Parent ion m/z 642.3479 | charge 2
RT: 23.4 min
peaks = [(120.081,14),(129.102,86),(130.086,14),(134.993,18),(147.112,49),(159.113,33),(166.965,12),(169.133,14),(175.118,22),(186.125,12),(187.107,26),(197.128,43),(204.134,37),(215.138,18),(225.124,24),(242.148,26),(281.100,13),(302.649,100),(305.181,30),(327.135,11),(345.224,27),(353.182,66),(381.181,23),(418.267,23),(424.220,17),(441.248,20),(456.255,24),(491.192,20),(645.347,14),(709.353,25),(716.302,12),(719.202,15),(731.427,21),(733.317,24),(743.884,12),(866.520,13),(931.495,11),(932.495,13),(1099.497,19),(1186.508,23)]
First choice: [-17.0265]-QLQAEDVVITGK (prob. 99%)
Mass error: +3.4 ppm | Matched intensity: 44% | Protein: Small ribosomal subunit protein bS1c (LOC100823611, I1H638) | Protein positions: 172-183 | Measured neutral mass: 1282.681 Da
Annotated peaks:
129.102: y1-H2O
130.086: y1-NH3
147.112: y1
186.125: y2-H2O
187.107: y2-NH3
197.128: a2
204.134: y2
225.124: b2
305.181: y3
353.182: b3
418.267: y4
424.220: b4
731.427: y7

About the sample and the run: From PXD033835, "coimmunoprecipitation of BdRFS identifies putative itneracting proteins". Sample: Brachypodium distachyon. Sample details: material: leaf; health: healthy; extract: co-immunoprecipitation eluate, in-gel trypsin digest. Digestion was done with trypsin. MS instrument: Q Exactive HF | fragmentation: HCD.